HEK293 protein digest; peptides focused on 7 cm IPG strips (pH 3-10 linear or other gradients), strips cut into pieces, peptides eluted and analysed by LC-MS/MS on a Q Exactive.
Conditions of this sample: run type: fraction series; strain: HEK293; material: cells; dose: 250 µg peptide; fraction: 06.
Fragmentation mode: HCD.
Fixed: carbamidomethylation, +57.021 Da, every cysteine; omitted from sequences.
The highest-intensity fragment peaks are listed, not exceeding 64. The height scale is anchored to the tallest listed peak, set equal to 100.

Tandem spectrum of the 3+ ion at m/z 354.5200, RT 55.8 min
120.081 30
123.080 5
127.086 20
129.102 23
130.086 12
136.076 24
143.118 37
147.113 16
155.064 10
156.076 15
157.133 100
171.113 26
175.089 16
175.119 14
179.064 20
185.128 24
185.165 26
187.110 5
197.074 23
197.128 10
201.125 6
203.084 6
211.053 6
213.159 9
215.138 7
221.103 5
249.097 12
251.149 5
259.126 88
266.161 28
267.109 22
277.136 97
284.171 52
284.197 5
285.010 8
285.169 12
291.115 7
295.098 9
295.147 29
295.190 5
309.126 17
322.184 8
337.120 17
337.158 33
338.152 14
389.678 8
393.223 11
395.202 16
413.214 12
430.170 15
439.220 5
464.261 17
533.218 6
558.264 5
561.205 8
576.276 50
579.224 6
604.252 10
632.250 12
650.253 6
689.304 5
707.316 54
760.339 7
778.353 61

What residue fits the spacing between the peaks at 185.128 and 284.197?
Gap 99.069: valine (V), residue mass 99.068.

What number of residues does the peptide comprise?
Residue count: 9.

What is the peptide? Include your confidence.
ALVAMYEHK (almost certain)

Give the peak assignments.
157.13 = a2, 778.35 = y6, 707.32 = y5, 284.17 = y2, 576.28 = y4, 266.16 = y2-H2O, 185.13 = b2, 136.08 = immonium Y, 129.10 = y1-H2O, 395.20 = y3-H2O, 147.11 = y1, 430.17 = int. YEH, 130.09 = y1-NH3, 413.21 = y3, 389.68 = y6^2+, 760.34 = y6-H2O, 558.26 = y4-H2O, 284.20 = b3, 689.30 = y5-H2O

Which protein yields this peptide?
Glucose-6-phosphate isomerase (GPI, P06744), residues 489 to 497.